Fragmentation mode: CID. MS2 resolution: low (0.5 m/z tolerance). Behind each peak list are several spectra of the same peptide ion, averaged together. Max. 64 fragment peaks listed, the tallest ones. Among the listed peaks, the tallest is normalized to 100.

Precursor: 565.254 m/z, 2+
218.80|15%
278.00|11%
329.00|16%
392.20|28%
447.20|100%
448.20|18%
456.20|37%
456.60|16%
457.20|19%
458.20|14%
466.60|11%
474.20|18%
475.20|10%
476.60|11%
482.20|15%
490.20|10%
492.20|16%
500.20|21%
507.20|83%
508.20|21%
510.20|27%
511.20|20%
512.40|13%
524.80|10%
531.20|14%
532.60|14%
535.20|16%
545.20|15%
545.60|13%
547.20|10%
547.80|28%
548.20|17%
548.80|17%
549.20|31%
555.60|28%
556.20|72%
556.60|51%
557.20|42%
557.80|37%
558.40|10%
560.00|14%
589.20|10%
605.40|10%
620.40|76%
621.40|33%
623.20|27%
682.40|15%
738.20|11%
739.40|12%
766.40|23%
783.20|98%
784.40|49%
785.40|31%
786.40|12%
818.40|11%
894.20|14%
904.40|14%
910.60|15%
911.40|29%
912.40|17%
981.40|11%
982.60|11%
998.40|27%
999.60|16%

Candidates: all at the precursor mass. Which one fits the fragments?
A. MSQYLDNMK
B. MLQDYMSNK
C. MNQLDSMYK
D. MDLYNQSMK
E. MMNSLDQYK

Choose A, MSQYLDNMK. In terms of matched b and y ions, the counts are 13 for A, 2 for B, 2 for C, 3 for D and 2 for E.

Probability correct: 99%
Peak labels:
* 783.20 = y6
* 507.20 = y4
* 620.40 = y5
* 556.20 = precursor-H2O++
* 456.20 = y7++
* 621.40 = y5 M+1
* 911.40 = y7
* 392.20 = y3
* 998.40 = y8
* 510.20 = b4
* 623.20 = b5
* 508.20 = y4 M+1
* 912.40 = y7 M+1
* 492.20 = b4-H2O
* 999.60 = y8 M+1
* 482.20 = a4
* 278.00 = y2
* 981.40 = y8-NH3
* 738.20 = b6
* 490.20 = y4-NH3